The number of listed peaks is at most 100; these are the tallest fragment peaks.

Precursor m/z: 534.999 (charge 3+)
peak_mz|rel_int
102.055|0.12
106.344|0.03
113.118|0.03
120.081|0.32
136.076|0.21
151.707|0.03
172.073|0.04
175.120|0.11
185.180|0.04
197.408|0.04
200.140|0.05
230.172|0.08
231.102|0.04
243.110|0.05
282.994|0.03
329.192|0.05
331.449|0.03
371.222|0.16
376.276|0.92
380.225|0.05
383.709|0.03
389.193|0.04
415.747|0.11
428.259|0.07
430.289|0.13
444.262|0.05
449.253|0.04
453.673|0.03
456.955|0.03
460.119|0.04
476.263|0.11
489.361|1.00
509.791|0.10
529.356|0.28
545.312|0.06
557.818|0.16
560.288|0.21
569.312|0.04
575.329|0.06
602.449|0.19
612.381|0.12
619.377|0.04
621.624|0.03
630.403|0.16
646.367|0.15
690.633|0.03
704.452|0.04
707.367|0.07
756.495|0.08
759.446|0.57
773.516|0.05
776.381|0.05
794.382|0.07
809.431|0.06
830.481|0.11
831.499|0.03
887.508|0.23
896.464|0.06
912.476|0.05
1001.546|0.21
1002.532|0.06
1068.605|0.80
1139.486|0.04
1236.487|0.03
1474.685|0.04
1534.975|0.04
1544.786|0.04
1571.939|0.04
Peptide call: [+229.1629]-TVVTEAGNLLK[+229.1629], confident, 99%
Theoretical neutral mass: 1601.9758 Da | Protein: Prosaposin (Psap, Q61207) | Position in protein: 68-78 | Protein's organism: Mus musculus | Neutral mass: 1601.975 Da
Assignments: 376.28 = y1; 489.36 = y2; 602.45 = y3; 773.52 = y5; 430.29 = b2; 529.36 = b3; 630.40 = b4; 759.45 = b5; 830.48 = b6; 887.51 = b7; 1001.55 = b8; 172.07 = internal GN; 243.11 = internal AGN; 102.06 = imm E; 230.17 = whole tag

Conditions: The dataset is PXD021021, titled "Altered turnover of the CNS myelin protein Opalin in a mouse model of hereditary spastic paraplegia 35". Species: Mus musculus. The digestion used trypsin. Spectrometer: LTQ Orbitrap Velos. Note that fragments of known charge are reported as if singly charged.